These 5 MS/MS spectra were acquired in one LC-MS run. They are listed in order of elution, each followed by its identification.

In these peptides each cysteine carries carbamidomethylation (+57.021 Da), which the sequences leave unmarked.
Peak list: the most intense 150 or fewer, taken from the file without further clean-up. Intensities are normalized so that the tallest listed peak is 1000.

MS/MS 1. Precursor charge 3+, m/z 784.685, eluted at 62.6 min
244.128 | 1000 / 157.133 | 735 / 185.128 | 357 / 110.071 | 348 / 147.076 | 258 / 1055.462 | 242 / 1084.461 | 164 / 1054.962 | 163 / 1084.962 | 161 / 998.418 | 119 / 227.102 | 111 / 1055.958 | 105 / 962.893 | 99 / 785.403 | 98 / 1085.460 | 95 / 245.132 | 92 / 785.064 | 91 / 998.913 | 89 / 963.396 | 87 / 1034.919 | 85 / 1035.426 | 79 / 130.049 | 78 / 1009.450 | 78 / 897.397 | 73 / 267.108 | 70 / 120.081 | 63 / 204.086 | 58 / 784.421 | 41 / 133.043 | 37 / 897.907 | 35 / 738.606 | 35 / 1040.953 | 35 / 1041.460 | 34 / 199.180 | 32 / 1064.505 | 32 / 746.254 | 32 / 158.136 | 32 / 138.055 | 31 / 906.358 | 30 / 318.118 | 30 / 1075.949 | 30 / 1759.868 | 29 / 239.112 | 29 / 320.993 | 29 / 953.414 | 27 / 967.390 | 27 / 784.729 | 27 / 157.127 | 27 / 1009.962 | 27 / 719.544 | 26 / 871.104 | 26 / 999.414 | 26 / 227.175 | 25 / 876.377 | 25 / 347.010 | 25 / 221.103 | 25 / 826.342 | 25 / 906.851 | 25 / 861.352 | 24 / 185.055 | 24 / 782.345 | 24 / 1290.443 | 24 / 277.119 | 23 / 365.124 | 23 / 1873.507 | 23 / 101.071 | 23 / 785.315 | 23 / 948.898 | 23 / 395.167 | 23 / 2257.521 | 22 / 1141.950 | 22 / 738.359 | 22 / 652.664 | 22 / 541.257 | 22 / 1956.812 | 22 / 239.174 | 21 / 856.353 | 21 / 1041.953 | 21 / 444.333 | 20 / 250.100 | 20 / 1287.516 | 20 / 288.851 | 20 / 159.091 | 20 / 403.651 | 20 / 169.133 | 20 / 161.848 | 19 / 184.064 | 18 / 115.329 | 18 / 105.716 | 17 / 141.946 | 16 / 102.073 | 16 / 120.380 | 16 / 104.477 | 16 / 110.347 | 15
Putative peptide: AIVDCGFEHPSEVQHECIPQ - 90%
Intensity explained: 72%; Taxon: Brugia malayi; Precursor neutral mass: 2351.033 Da
Peak identities:
147.076,y1
244.128,y2
897.397,y15^2
1034.919,y17^2
1084.461,y18^2
185.128,b2
998.418,b17^2
1054.962,b18^2
130.049,y1-NH3
227.102,y2-NH3
1075.949,y18-NH3^2
157.133,a2
239.112,internal EH-CO
267.108,internal EH
277.119,internal FE
365.124,internal CGF
395.167,internal QHE
541.257,internal PSEVQ
101.071,Q immonium
110.071,H immonium
120.081,F immonium
133.043,C(cam) immonium
158.136,a2 13C
245.132,y2 13C
897.907,y15^2 13C
998.913,b17^2 13C
999.414,b17^2 13C2
1035.426,y17^2 13C
1055.462,b18^2 13C
1055.958,b18^2 13C2
1084.962,y18^2 13C
1085.460,y18^2 13C2

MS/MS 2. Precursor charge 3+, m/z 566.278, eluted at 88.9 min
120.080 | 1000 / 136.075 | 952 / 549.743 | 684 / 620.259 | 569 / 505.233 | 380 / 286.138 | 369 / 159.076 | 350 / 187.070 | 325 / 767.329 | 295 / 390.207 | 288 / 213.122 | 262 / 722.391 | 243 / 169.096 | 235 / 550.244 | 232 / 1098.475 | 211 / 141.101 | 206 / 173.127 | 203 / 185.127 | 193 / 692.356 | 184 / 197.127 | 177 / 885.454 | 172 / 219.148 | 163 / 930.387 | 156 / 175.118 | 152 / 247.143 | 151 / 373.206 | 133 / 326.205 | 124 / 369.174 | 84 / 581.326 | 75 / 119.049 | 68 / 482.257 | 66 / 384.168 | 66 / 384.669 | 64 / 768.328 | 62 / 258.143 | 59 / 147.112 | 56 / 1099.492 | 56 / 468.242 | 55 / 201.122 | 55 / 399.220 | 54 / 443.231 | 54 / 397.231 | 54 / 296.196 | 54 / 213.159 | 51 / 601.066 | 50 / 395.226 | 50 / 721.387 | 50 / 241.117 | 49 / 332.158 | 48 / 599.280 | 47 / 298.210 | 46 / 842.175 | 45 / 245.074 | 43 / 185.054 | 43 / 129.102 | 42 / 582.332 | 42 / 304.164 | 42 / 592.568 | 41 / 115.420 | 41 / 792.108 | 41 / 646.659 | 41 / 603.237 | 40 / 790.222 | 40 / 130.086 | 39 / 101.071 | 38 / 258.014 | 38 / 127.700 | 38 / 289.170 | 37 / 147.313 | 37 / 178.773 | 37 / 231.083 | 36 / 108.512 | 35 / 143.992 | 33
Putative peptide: DAVITVPAYFN[Deamidated]DSQR - 99%
Intensity explained: 71%; Precursor neutral mass: 1695.812 Da
Peak identities:
175.118,y1
390.207,y3
505.233,y4
620.259,y5
767.329,y6
384.168,y6^2
930.387,y7
1098.475,y9
549.743,y9^2
599.280,y10^2
187.070,b2
286.138,b3
399.220,b4
603.237,y5-NH3
482.257,b5-H2O
581.326,b6-H2O
159.076,a2
258.143,a3
141.101,internal PA-CO
169.096,internal PA
173.127,internal TV-CO
197.127,internal VP
201.122,internal TV
213.159,internal VI
332.158,internal PAY
101.071,Q immonium
120.080,F immonium
136.075,Y immonium
384.669,y6^2 13C
550.244,y9^2 13C
582.332,b6-H2O 13C
768.328,y6 13C

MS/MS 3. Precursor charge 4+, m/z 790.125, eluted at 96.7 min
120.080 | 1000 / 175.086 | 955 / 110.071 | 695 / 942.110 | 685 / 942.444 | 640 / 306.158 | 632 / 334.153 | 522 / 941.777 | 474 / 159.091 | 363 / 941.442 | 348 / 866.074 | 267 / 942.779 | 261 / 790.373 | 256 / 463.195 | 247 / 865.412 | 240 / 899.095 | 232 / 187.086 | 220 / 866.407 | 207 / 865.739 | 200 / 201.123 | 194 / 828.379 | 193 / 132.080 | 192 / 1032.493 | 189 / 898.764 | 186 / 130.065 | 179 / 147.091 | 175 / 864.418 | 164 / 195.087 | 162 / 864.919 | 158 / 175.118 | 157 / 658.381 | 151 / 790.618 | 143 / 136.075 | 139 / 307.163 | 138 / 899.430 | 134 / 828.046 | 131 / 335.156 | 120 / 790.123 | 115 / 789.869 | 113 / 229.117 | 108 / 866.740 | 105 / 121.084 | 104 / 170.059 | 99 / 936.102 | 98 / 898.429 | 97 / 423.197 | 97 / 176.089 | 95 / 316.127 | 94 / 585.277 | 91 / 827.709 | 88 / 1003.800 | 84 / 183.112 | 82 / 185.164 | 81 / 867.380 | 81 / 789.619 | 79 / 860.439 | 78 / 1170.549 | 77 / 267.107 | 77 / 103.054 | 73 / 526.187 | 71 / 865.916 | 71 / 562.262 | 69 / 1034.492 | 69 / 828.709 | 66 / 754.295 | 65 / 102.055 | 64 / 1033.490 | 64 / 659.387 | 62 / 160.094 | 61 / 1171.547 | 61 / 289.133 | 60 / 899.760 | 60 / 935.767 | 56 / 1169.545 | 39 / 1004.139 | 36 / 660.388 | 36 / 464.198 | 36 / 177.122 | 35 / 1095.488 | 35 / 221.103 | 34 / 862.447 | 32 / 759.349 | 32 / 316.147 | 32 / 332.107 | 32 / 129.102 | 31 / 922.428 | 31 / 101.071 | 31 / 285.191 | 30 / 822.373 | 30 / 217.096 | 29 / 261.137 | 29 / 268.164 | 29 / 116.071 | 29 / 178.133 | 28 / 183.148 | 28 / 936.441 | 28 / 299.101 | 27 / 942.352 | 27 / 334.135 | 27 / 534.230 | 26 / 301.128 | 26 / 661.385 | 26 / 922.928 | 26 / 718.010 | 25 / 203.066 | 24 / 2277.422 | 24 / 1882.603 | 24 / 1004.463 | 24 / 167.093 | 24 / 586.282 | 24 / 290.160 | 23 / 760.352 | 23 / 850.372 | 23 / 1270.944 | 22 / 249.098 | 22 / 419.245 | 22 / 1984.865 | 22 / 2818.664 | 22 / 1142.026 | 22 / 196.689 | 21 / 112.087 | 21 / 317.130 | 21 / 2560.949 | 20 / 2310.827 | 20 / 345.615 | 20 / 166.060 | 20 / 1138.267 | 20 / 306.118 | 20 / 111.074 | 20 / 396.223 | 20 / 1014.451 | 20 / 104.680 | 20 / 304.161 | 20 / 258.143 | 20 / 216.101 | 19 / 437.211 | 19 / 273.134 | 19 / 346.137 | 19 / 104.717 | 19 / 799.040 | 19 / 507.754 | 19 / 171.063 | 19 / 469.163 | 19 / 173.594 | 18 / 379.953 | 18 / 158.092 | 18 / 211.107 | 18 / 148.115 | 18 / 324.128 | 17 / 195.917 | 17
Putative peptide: FWEVISDEHGIDPLGQYHGDSDLQLER as its M+2 isotope - 90%
Intensity explained: 72%; Taxon: Brugia malayi; Precursor neutral mass: 3156.471 Da (M+2 peak)
Peak identities:
175.118,y1
304.161,y2
658.381,y5
860.439,y7
1032.493,y9
1169.545,y10
585.277,y10^2
759.349,y13^2
864.418,y15^2
827.709,y22^3
865.412,y23^3
898.429,y24^3
941.442,y25^3
334.153,b2
463.195,b3
562.262,b4
158.092,y1-NH3
316.147,b2-H2O
306.158,a2
789.619,prec^4
167.093,internal HG-CO
183.112,internal IS-H2O
195.087,internal HG
201.123,internal IS
203.066,internal SD
211.107,internal EV-H2O
229.117,internal EV
249.098,internal EH-H2O
267.107,internal EH
268.164,internal PLG
273.134,internal YH-CO
301.128,internal YH
306.118,internal EHG-H2O
316.127,internal WE
324.128,internal EHG
332.107,internal SDE
396.223,internal PLGQ
423.197,internal HGID
437.211,internal EHGI
469.163,internal SDEH
101.071,Q immonium
102.055,E immonium
110.071,H immonium
112.087,R-NH3 immonium
120.080,F immonium
136.075,Y immonium
159.091,W immonium
111.074,H immonium 13C
121.084,F immonium 13C
160.094,W immonium 13C
307.163,a2 13C
317.130,internal WE 13C
335.156,b2 13C
464.198,b3 13C
659.387,y5 13C
660.388,y5 13C2
789.869,prec^4 13C
790.123,prec^4 13C2
790.373,prec^4 13C3
828.046,y22^3 13C
828.379,y22^3 13C2
828.709,y22^3 13C3
864.919,y15^2 13C
865.739,y23^3 13C
866.074,y23^3 13C2
866.407,y23^3 13C3
898.764,y24^3 13C
899.095,y24^3 13C2
899.430,y24^3 13C3
941.777,y25^3 13C
942.110,y25^3 13C2
942.444,y25^3 13C3
1033.490,y9 13C
1034.492,y9 13C2
1170.549,y10 13C
1171.547,y10 13C2

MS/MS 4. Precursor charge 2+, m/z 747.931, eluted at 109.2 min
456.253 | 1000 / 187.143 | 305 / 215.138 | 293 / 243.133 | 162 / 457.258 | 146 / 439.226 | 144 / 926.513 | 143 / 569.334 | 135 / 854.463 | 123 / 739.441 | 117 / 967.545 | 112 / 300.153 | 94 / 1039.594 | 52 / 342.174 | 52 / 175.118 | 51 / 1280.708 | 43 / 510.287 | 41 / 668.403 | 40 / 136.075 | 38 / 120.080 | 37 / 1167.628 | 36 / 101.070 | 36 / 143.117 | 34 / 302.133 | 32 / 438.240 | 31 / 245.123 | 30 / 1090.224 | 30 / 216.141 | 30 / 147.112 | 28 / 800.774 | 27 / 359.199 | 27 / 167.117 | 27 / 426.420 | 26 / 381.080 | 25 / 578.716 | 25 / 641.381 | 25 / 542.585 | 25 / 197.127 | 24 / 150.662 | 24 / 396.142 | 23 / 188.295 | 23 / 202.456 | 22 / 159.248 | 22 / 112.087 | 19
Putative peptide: TLLEALDAVIPPSR - 99%
Intensity explained: 87%; Taxon: Brugia malayi; Precursor neutral mass: 1493.847 Da
Peak identities:
175.118,y1
359.199,y3
456.253,y4
569.334,y5
668.403,y6
739.441,y7
854.463,y8
967.545,y9
1167.628,y11
1280.708,y12
215.138,b2
641.381,b6
926.513,b9
1039.594,b10
245.123,y2-NH3
342.174,y3-NH3
438.240,y4-H2O
439.226,y4-NH3
197.127,b2-H2O
510.287,b5-H2O
187.143,a2
243.133,internal LE
300.153,internal ALD
112.087,R-NH3 immonium
216.141,b2 13C
457.258,y4 13C

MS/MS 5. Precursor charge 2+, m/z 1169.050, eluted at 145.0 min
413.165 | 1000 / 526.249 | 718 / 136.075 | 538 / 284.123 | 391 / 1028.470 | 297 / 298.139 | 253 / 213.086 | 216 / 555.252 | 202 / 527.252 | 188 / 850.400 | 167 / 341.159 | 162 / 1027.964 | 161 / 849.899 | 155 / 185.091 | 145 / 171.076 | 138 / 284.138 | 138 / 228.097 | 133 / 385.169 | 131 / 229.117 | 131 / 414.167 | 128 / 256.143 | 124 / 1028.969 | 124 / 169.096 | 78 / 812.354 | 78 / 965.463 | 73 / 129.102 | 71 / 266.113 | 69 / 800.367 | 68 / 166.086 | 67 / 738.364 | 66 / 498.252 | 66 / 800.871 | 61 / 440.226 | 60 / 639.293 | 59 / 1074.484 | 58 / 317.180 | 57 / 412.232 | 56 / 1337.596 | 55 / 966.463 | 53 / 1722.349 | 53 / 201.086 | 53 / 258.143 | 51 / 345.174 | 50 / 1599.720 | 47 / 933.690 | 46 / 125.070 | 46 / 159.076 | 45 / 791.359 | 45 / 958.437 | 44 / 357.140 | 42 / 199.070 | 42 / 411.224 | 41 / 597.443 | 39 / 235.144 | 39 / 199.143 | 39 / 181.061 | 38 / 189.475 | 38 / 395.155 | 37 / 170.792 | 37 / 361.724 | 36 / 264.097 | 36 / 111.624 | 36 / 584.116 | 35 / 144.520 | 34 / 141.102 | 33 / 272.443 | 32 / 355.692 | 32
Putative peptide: DPAEIPWGVDGAEYVVESTGVF - 90%
Intensity explained: 70%; Precursor neutral mass: 2336.085 Da
Peak identities:
166.086,y1
639.293,y6
738.364,y7
213.086,b2
284.123,b3
413.165,b4
526.249,b5
965.463,b9
1337.596,b13
1599.720,b15
266.113,b3-H2O
395.155,b4-H2O
185.091,a2
385.169,a4
498.252,a5
141.102,internal PA-CO
159.076,internal TG
169.096,internal PA
199.143,internal VV
201.086,internal AE
229.117,internal VE
256.143,internal PW-CO
258.143,internal TGV
284.138,internal PW
298.139,internal PAE
341.159,internal PWG
345.174,internal STGV
411.224,internal PAEI
440.226,internal PWGV
555.252,internal PWGVD
136.075,Y immonium
414.167,b4 13C
527.252,b5 13C
966.463,b9 13C

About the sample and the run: This one is from Brugia malayi. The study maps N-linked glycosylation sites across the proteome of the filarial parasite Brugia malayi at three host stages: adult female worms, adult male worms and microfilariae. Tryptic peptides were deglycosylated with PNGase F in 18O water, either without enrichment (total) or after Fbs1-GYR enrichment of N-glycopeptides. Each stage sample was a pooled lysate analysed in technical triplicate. Sample details: material: whole worms; time: adult female; treatment: PNGase F deglycosylation in 18O water; extract: total tryptic peptides (no enrichment). Proteins were subjected to digestion with trypsin. Instrument: Q Exactive; fragmentation: HCD.